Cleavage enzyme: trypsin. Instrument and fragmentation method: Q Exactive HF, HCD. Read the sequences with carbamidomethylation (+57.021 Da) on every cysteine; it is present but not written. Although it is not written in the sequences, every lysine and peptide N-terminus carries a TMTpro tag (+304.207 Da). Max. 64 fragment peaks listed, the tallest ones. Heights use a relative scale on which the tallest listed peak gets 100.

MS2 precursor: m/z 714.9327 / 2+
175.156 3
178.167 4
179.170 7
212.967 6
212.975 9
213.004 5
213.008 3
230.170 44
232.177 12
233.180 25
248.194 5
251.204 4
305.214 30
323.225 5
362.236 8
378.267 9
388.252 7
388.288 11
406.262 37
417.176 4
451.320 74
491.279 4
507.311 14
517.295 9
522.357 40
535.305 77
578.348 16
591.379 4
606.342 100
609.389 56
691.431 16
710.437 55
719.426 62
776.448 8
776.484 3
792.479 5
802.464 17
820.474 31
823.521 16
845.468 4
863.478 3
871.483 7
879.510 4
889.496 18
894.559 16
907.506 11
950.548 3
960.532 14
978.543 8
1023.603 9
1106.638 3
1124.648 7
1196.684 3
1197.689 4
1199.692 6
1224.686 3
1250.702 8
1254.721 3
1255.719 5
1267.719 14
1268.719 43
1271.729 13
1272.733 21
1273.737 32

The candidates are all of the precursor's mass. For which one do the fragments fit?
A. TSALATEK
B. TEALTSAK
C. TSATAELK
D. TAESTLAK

B
In terms of matched b and y ions, the counts are 4 for A, 14 for B, 4 for C and 8 for D.

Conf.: 99%
Explained peaks: 305.21 (tag ion), 378.27 (a1), 406.26 (b1), 451.32 (y1), 507.31 (a2), 517.30 (b2-H2O), 522.36 (y2), 535.31 (b2), 578.35 (a3), 591.38 (y3-H2O), 606.34 (b3), 609.39 (y3), 691.43 (a4), 710.44 (y4), 719.43 (b4), 792.48 (a5), 802.46 (b5-H2O), 820.47 (b5), 823.52 (y5), 879.51 (a6), 889.50 (b6-H2O), 894.56 (y6), 907.51 (b6), 950.55 (a7), 960.53 (b7-H2O), 978.54 (b7), 1023.60 (y7)